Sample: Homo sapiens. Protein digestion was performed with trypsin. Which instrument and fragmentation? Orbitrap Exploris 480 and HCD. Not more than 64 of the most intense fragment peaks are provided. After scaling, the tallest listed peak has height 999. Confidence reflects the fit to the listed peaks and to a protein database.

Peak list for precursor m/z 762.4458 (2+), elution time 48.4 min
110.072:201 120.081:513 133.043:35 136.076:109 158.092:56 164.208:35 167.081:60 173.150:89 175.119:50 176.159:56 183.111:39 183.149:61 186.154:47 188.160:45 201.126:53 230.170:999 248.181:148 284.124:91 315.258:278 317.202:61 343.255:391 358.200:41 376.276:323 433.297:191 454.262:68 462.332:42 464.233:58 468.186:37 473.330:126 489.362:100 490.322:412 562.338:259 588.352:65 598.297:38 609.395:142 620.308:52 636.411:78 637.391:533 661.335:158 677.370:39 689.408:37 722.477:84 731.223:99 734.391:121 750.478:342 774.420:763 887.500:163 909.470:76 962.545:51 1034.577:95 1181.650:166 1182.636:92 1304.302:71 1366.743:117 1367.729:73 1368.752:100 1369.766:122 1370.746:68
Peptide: [+229.1629]-IFFLPDEGK[+229.1629]
Est. probability: 99%
PTMs: a TMT 6/10/11-plex tag on the N-terminus and a TMT 6/10/11-plex tag on K9 | Elemental formula: C68[13C]8H116N12[15N]2O18 | Mass error: -2.0 ppm | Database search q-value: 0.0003 | From protein: Alpha-1-antitrypsin (SERPINA1, P01009) | Residues whose order the peaks leave open: none
Matched peaks:
120.081  immonium F
230.170  whole tag
315.258  a1
343.255  b1
376.276  y1
433.297  y2
462.332  a2
490.322  b2
562.338  y3
609.395  a3
637.391  b3
677.370  y4
722.477  a4
750.478  b4
774.420  y5
887.500  y6
962.545  b6
1034.577  y7
1181.650  y8